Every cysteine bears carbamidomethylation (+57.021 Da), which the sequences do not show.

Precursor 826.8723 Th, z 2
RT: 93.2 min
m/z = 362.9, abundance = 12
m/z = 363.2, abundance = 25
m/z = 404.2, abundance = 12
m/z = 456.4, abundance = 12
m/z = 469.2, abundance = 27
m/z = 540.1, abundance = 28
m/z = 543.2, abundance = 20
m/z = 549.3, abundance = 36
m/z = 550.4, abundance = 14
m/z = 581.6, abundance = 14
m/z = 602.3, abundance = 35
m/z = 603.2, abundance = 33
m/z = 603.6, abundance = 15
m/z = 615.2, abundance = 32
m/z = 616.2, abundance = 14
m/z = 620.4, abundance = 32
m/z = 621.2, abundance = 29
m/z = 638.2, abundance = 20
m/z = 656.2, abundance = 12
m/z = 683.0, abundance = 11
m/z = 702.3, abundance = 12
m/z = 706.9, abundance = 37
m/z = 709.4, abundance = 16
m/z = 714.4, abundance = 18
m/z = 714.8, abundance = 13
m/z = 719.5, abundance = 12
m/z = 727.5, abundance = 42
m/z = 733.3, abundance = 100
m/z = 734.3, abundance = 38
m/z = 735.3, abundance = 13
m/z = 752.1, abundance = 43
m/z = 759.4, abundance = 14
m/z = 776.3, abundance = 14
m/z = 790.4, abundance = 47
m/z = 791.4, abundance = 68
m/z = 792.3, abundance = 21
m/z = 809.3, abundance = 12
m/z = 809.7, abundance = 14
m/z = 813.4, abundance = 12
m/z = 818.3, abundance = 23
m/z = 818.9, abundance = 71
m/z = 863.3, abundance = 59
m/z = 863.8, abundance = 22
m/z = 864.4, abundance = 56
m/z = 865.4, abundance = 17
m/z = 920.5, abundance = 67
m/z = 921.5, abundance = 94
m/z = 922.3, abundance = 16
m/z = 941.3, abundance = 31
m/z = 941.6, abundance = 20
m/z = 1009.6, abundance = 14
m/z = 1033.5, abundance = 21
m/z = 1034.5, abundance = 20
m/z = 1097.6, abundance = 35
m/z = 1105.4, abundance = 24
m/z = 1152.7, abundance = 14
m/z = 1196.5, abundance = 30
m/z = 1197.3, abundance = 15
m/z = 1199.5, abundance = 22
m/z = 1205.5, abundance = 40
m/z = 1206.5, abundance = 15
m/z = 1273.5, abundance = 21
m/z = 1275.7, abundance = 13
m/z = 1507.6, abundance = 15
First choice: (fo)-FVESELGPGCSVDTK
Estimated confidence: highly likely, 85%
Next best: anything else, less likely, 15%
Modifications: formylation on the N-terminus | Calculated mass: 1651.7400 Da | Source protein: Thioredoxin domain-containing protein (AB1Y20_015587, A0AB34JY72) | Species: Prymnesium parvum | Order not fixed by the main ion series: F1-E3, S4-E5, P8-G9, S11-V12, D13-K15
Annotation: 363.2 [y3], 549.3 [y5], 709.4 [y6], 863.3 [y8], 920.5 [y9], 1033.5 [y10], 404.2 [b3], 620.4 [b5], 733.3 [b6], 790.4 [b7], 602.3 [b5-H2O], 550.4 [y5 M+1], 734.3 [b6 M+1]

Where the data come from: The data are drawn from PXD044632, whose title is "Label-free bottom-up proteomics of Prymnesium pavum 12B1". The sample material stems from Prymnesium parvum. Sample details: strain: 12B1; material: lyophilized cell pellet; extract: tryptic peptides (urea/SDS lysate). Enzyme: trypsin. Spectra from Orbitrap Fusion, fragmentation method CID. Low-resolution MS/MS; allow 0.5 m/z on fragment masses.